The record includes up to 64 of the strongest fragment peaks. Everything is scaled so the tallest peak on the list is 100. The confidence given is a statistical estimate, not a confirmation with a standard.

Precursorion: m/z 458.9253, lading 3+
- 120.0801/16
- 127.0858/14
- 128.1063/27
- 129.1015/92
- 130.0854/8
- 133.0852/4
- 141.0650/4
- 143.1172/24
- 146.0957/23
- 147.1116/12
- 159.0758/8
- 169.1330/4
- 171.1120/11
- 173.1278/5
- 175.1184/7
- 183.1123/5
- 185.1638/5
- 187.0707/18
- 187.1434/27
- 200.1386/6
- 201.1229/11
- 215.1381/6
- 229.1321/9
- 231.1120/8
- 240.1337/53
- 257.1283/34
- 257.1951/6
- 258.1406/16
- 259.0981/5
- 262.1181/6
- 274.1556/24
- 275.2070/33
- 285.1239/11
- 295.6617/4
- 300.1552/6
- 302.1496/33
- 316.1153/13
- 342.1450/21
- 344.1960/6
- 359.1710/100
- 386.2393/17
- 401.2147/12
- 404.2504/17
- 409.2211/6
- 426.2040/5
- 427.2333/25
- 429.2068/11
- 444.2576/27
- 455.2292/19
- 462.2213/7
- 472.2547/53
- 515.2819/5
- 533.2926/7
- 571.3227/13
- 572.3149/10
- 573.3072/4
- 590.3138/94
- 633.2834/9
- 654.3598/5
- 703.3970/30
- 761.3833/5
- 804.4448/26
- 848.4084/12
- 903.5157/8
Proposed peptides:
* [Delta:H(2)C(2)]-QFGIVTIGEEKK, probability 0.90
Modifications: an acetaldehyde adduct on the N-terminus
Error: -1.0 ppm
Intensity explained: 72%
Bond coverage: 10 of 11
Species: Mus musculus
Precursor neutral mass: 1373.754 Da
Order not fixed by the main ion series: Q1-F2
Fragment ions: 120.0801 Imm-F, 127.0858 a1, 129.1015 y1-H2O, 130.0854 y1-NH3, 143.1172 int(GI-CO), 147.1116 y1, 159.0758 int(GE-CO), 171.1120 int(GI), 173.1278 int(VT-CO), 183.1123 int(VT-H2O), 187.0707 int(GE), 187.1434 int(TI-CO), 201.1229 int(VT), 215.1381 int(TI), 257.1951 y2-H2O, 274.1556 a2, 275.2070 y2, 285.1239 b2-NH3, 295.6617 y5(2+), 300.1552 int(IGE), 302.1496 b2, 316.1153 int(GEE), 342.1450 b3-NH3, 359.1710 b3, 386.2393 y3-H2O, 404.2504 y3, 444.2576 a4, 455.2292 b4-NH3, 472.2547 b4, 515.2819 y4-H2O, 533.2926 y4, 571.3227 b5, 590.3138 y5, 654.3598 b6-H2O, 703.3970 y6, 804.4448 y7, 903.5157 y8

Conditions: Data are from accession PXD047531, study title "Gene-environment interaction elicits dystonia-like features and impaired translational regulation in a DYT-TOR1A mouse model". Sample origin: Mus musculus. The sample: material: cerebral cortex; treatment: naive (no nerve injury); fraction: 5. Proteins were proteolysed with trypsin. Run on Orbitrap Fusion, fragmented with HCD.